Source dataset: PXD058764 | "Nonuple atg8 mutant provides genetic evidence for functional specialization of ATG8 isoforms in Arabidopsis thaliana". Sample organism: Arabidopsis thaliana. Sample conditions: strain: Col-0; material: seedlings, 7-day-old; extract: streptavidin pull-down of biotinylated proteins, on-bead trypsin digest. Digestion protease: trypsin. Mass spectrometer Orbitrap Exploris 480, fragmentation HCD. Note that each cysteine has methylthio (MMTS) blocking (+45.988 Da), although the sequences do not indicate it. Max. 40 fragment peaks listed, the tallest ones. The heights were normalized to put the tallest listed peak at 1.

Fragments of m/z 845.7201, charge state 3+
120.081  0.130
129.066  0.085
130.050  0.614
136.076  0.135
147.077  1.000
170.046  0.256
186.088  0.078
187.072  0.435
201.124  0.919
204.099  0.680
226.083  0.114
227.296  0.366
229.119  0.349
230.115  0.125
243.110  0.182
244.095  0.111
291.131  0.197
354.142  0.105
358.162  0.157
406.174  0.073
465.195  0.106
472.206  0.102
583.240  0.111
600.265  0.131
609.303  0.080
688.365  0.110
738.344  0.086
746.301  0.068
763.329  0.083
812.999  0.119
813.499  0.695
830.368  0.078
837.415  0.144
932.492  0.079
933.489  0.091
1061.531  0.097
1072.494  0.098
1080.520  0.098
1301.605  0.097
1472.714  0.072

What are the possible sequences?
DIENQYETQITQIEHEVSSSGQ 99%

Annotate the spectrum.
147.077  y1
204.099  y2
291.131  y3
465.195  y5
830.368  y8
1072.494  y10
1301.605  y12
229.119  b2
358.162  b3
472.206  b4
600.265  b5
763.329  b6
129.066  y1-H2O
130.050  y1-NH3
186.088  y2-H2O
187.072  y2-NH3
583.240  b5-NH3
746.301  b6-NH3
201.124  a2
226.083  internal EN-H2O
230.115  internal TQ
243.110  internal NQ
244.095  internal EN
406.174  internal NQY
136.076  Imm-Y